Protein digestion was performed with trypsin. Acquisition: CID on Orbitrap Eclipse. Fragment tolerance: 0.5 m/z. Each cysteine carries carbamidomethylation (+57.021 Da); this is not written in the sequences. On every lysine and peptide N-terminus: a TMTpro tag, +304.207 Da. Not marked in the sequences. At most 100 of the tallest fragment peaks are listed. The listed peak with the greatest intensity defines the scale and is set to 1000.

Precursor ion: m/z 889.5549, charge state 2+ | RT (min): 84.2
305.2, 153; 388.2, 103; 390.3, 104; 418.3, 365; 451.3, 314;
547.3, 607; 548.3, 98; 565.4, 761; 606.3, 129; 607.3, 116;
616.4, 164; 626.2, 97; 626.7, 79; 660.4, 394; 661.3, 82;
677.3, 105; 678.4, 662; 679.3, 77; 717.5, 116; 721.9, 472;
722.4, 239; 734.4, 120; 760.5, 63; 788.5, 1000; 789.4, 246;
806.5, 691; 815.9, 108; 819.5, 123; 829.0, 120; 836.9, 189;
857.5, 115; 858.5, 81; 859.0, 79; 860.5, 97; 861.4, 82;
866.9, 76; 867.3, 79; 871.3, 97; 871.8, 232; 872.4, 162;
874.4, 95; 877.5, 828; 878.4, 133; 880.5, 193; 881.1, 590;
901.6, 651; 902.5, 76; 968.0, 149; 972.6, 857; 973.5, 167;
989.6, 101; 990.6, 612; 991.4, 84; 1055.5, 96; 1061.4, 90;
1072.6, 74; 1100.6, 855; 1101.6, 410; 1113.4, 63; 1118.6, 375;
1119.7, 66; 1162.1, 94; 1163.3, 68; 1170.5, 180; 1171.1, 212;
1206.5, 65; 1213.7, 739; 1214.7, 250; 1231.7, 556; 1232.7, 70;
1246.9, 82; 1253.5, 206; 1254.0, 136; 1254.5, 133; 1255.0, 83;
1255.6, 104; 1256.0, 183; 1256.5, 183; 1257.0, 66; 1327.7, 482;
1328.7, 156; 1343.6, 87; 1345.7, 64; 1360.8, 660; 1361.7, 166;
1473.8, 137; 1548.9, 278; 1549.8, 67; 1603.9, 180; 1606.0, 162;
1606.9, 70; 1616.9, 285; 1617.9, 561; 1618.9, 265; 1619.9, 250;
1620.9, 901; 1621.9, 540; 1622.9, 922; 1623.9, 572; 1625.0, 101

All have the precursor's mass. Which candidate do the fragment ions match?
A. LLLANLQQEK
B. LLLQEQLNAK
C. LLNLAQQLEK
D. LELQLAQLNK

LELQLAQLNK, choice D.

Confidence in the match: 99%
Explained peaks: 390.3 = a1; 418.3 = b1; 451.3 = y1; 547.3 = b2; 565.4 = y2; 616.4 = y8++; 660.4 = b3; 661.3 = b3 isotope; 678.4 = y3; 679.3 = y3 isotope; 760.5 = a4; 788.5 = b4; 789.4 = b4 isotope; 806.5 = y4; 860.5 = y5-NH3; 877.5 = y5; 878.4 = y5 isotope; 880.5 = p-H2O++; 901.6 = b5; 902.5 = b5 isotope; 972.6 = b6; 973.5 = b6 isotope; 990.6 = y6; 991.4 = y6 isotope; 1072.6 = a7; 1100.6 = b7; 1101.6 = b7 isotope; 1118.6 = y7; 1119.7 = y7 isotope; 1213.7 = b8; 1231.7 = y8; 1232.7 = y8 isotope; 1327.7 = b9; 1328.7 = b9 isotope; 1360.8 = y9; 1361.7 = y9 isotope